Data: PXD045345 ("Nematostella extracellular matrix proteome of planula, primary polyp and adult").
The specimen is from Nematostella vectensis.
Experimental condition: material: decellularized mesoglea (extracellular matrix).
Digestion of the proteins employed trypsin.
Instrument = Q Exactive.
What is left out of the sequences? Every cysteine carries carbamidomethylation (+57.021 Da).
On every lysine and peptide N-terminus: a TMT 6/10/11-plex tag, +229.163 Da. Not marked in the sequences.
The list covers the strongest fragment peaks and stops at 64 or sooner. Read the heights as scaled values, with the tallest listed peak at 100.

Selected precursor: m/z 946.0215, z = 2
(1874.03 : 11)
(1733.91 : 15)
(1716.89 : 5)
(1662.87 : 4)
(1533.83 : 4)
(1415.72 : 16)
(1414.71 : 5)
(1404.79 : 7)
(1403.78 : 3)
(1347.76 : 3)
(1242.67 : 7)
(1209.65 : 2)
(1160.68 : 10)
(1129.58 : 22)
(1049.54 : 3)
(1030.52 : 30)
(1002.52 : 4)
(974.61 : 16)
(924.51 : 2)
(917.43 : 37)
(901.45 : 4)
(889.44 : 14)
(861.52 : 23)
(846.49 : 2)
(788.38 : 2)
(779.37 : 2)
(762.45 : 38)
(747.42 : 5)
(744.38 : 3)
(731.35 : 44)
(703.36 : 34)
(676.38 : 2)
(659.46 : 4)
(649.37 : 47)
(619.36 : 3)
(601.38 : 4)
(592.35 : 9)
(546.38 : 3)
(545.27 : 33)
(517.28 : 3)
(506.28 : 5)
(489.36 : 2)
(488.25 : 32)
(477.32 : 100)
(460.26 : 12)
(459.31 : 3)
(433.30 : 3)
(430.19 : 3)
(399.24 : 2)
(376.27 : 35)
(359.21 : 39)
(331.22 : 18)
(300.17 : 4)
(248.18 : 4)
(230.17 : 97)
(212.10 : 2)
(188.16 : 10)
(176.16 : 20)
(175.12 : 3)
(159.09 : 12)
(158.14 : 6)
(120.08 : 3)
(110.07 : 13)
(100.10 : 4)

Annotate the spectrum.
159.09 immonium W, 230.17 whole tag, 300.17 WL internal, 331.22 a1, 359.21 b1, 376.27 y1, 399.24 WLV internal, 430.19 GWW internal, 459.31 y2-H2O, 460.26 a2, 477.32 y2, 488.25 b2, 517.28 a3, 545.27 b3, 592.35 y3, 649.37 y4, 703.36 a4, 731.35 b4, 762.45 y5, 861.52 y6, 889.44 a5, 917.43 b5, 974.61 y7, 1002.52 a6, 1030.52 b6, 1129.58 b7, 1160.68 y8, 1242.67 b8, 1403.78 y10, 1414.71 b10

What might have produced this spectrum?
EEGWWLVIGDTK, 0.99

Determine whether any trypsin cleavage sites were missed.
None.